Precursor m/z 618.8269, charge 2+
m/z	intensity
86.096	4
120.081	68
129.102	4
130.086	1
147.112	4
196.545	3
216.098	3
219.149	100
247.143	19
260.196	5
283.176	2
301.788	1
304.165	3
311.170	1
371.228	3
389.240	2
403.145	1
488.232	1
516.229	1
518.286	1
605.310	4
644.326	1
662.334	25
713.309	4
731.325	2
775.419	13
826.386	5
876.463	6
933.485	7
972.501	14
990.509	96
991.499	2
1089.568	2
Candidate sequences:
1. FVGGTIGSEELK (prob. 0.99)
Formula: C55H89N13O19 | Theoretical neutral mass: 1235.6398 Da | Precursor mass error: -0.4 ppm | Matched intensity: 95% | Cleavages seen: 11 of 11 | Stretches of unproven order: none
Annotation: a2+ = 219.149 | y10+ = 990.509 | imm(F) = 120.081 | y6+ = 662.334 | b2+ = 247.143 | y10-H2O+ = 972.501 | y7+ = 775.419 | y9+ = 933.485 | y8+ = 876.463 | y2+ = 260.196 | y5+ = 605.310 | y1+ = 147.112 | imm(L/I) = 86.096 | y1-H2O+ = 129.102 | b3+ = 304.165 | y3-H2O+ = 371.228 | int(GGT) = 216.098 | y11+ = 1089.568 | y3+ = 389.240 | int(GSEE) = 403.145 | y4+ = 518.286 | y1-NH3+ = 130.086 | y6-H2O+ = 644.326

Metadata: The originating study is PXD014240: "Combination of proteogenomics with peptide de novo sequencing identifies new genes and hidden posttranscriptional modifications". Organism: Sordaria macrospora. The sample: strain: R19027 (wild type); genotype: wild type; genome: PRJNA391581; material: mycelium; time: 7 days; medium: BMM liquid medium; method: trypsin digestion, pH 8. Proteolysis: trypsin.